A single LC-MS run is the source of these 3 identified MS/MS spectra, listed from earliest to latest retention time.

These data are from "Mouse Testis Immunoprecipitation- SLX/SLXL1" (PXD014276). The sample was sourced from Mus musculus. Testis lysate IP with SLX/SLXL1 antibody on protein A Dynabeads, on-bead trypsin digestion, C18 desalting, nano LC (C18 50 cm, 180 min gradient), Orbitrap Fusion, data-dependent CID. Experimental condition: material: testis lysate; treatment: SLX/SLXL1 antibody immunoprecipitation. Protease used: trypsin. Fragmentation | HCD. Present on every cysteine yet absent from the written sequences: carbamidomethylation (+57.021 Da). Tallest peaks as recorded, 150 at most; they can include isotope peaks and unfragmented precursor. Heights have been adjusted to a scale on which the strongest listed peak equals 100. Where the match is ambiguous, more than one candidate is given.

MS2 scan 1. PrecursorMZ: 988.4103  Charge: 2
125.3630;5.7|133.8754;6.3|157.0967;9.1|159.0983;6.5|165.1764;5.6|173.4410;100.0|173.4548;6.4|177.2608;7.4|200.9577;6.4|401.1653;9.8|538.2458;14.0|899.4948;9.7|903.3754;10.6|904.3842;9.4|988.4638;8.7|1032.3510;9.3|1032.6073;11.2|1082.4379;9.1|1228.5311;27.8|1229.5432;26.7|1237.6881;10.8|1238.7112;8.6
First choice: SPSESMEPLDSDYFEDK
Posterior probability: 90%
Alternative assignments: -
Calculated monoisotopic mass: 1974.8041 Da | Backbone bonds with an ion: 4 of 16 | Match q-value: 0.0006 | Neutral mass: 1974.806 Da
Ions assigned: 157.0967 a2 | 401.1653 b4 | 538.2458 y4 | 903.3754 y7 | 904.3842 y7+i | 1228.5311 y10 | 1229.5432 y10+i

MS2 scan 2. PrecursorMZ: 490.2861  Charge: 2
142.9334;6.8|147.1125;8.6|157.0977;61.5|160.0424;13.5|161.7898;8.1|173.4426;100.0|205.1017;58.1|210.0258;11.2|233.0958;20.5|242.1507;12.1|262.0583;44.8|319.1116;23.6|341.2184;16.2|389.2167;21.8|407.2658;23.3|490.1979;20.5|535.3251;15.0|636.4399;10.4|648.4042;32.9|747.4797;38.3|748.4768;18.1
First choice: TMVLQFLK
Posterior probability: 99%
Alternative assignments: -
Calculated monoisotopic mass: 978.5572 Da | Backbone bonds with an ion: 5 of 7 | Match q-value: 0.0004 | Neutral mass: 978.558 Da
Ions assigned: 147.1125 y1 | 205.1017 a2 | 233.0958 b2 | 341.2184 internal-VLQ | 389.2167 internal-LQF | 407.2658 y3 | 535.3251 y4 | 648.4042 y5 | 747.4797 y6 | 748.4768 y6+i

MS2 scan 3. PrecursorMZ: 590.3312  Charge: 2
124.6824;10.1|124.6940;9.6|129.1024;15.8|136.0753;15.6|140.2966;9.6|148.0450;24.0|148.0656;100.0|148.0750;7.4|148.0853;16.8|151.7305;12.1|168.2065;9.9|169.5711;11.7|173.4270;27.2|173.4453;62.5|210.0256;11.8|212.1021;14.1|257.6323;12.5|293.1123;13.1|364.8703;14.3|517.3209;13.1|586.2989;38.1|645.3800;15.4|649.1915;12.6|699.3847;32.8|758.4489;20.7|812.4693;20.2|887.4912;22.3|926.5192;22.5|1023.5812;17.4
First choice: GVPNLLTFYR
Posterior probability: 99%
Alternative assignments: -
Calculated monoisotopic mass: 1178.6448 Da | Backbone bonds with an ion: 5 of 9 | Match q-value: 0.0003 | Neutral mass: 1178.648 Da
Ions assigned: 129.1024 a2 | 136.0753 Y immonium | 586.2989 y4 | 699.3847 y5 | 812.4693 y6 | 926.5192 y7 | 1023.5812 y8